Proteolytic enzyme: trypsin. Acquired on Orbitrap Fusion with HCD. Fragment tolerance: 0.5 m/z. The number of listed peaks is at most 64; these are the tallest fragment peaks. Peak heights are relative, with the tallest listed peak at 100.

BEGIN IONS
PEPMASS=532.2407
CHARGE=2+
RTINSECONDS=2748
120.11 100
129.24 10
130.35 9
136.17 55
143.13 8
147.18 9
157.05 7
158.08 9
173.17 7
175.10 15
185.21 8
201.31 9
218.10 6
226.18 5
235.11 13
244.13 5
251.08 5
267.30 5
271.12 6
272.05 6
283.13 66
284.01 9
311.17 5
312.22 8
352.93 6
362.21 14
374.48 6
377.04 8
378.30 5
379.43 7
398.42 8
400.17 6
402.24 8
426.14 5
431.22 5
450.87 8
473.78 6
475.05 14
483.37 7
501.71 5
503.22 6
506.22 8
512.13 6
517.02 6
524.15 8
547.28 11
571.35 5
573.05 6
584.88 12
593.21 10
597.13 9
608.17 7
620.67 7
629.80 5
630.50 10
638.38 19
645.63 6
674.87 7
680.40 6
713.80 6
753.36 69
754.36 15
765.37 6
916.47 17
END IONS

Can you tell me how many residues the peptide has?
It has 9 residues.

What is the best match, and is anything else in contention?
FYDFESGAK (confident, 99%)

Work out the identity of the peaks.
y7: 753.36
a2: 283.13
immonium Y: 136.17
y6: 638.38
y8: 916.47
y7 iso1: 754.36
y4: 362.21
y1-H2O: 129.24
y1: 147.18
y2: 218.10
b2: 311.17
b3: 426.14

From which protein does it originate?
DNA polymerase I (polA, A0A1S1P3R8), residues 171 to 179.